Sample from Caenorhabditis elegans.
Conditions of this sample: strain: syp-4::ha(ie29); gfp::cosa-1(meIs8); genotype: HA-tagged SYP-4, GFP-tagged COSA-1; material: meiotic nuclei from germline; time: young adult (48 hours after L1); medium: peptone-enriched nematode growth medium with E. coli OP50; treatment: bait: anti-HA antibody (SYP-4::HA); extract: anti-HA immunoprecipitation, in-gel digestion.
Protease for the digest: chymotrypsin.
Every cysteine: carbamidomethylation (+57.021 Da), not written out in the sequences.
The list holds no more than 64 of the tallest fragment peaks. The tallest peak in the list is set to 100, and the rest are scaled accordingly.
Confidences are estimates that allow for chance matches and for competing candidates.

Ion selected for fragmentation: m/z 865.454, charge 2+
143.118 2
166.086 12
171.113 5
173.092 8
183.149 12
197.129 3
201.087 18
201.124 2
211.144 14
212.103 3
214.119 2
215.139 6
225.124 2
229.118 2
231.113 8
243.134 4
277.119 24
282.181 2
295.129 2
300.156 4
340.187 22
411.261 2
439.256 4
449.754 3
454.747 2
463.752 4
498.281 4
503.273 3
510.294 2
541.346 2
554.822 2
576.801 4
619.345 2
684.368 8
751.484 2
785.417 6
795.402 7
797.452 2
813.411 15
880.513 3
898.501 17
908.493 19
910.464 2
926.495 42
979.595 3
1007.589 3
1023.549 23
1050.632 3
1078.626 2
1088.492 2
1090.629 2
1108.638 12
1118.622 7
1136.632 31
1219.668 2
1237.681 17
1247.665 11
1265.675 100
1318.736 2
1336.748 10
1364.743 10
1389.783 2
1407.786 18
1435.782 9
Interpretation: ELDGLRELPLEVAEF
Confidence: confident, 99%
Runners-up: -
Modifications: none
Chemical formula: C78H124N18O26
Theoretical neutral mass: 1728.8934 Da
Matched intensity: 89%
Protein: Ubiquitin carboxyl-terminal hydrolase ubh-4 (ubh-4, Q09444)
Location: 171-185
Order not fixed by the main ion series: E1-L2, D3-R6
Labelled peaks: internal GL-CO at 143.118 | y1 at 166.086 | internal GL at 171.113 | internal AE-CO at 173.092 | internal LP-CO at 183.149 | internal AE at 201.087 | internal LD-CO at 201.124 | internal LP at 211.144 | a2 at 215.139 | b2-H2O at 225.124 | internal LD at 229.118 | b2 at 243.134 | y2-H2O at 277.119 | y2 at 295.129 | internal EVA at 300.156 | internal ELP at 340.187 | internal PLEV at 439.256 | b8-H2O(2+) at 454.747 | b8(2+) at 463.752 | b9-H2O(2+) at 503.273 | internal PLEVA at 510.294 | b6 at 684.368 | a7 at 785.417 | b7-H2O at 795.402 | b7 at 813.411 | a8 at 898.501 | b8-H2O at 908.493 | b8 at 926.495 | b9 at 1023.549 | a10 at 1108.638 | b10-H2O at 1118.622 | b10 at 1136.632 | a11 at 1237.681 | b11-H2O at 1247.665 | b11 at 1265.675 | a12 at 1336.748 | b12 at 1364.743 | a13 at 1407.786 | b13 at 1435.782